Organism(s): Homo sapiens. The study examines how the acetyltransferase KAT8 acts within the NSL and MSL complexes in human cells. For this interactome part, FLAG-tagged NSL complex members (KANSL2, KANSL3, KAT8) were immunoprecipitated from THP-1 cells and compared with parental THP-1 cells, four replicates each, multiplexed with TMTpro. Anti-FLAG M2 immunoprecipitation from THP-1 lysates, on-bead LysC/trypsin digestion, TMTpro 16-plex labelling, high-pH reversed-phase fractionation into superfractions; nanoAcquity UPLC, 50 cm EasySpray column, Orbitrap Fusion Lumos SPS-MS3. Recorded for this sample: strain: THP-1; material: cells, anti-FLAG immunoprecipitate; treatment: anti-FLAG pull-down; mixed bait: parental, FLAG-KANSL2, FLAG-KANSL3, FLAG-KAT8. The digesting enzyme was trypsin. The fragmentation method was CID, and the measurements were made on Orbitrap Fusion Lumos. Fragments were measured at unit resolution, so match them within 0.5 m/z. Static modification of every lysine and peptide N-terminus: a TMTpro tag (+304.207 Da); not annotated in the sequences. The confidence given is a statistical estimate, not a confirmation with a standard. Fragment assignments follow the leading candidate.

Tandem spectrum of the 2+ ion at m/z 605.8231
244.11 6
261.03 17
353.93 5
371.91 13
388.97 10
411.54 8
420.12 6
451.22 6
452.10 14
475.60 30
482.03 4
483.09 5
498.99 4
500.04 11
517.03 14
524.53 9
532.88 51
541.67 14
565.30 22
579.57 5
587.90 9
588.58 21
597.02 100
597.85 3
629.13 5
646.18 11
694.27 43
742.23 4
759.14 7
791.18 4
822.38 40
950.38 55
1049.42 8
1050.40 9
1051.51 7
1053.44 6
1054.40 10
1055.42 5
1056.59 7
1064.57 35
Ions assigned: 261.03 y(2) +NQ | 388.97 y(3) +Q | 517.03 y(4) +Q | 646.18 y(5) +E | 759.14 y(6) +L | 452.10 b(1) +F | 565.30 b(2) +L | 694.27 b(3) +E | 822.38 b(4) +Q | 950.38 b(5) +Q | 1064.57 b(6) +N | 244.11 y(2)-NH3 | 500.04 y(4)-NH3 | 629.13 y(5)-NH3 | 742.23 y(6)-NH3 | 597.02 parent-H2O(2+)
Peptide matches:
  FLEQQNQ (confidence 0.99)
PTMs: only the fixed ones | Formula: C47[13C]7H84N12[15N]2O17 | Precursor mass error: +0.2 ppm | Bond coverage: 6 of 6 | Precursor neutral mass: 1209.632 Da | Order not shown by the fragments: none